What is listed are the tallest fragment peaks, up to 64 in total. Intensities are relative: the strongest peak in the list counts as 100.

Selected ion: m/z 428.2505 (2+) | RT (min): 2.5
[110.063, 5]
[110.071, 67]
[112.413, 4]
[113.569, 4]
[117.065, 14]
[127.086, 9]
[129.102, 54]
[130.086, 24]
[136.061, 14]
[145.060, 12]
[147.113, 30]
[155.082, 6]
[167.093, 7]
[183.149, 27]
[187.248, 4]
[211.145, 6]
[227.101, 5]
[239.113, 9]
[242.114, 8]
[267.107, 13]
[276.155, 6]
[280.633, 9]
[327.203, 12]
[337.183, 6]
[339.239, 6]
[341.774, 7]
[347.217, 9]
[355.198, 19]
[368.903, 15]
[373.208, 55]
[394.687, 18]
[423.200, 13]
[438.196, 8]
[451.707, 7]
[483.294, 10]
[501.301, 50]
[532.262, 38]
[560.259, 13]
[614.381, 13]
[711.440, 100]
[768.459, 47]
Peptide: SGPIKPEK [0.99]
Chemical formula: C38H66N10O12; Monoisotopic mass: 854.4862 Da; Precursor error: +0.3 ppm; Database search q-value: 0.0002; Stretches of unproven order: none
Fragment annotation:
y6 711.440
y3 373.208
y1-H2O 129.102
y4 501.301
y7 768.459
y1 147.113
internal PI-CO 183.149
y1-NH3 130.086
b4 355.198
a2 117.065
y5 614.381
b2 145.060
a4 327.203
b5 483.294
y6-H2O^2 347.217
internal GP-CO 127.086
b3 242.114
y2 276.155
internal PIK 339.239
internal PI 211.145
b4-H2O 337.183
internal GP 155.082
internal PE 227.101

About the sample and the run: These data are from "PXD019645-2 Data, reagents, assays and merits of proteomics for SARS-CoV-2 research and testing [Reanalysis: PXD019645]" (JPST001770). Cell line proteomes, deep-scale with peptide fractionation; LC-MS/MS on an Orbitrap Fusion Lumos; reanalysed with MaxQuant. enzyme=trypsin. Mass spectrometer: Orbitrap Fusion Lumos.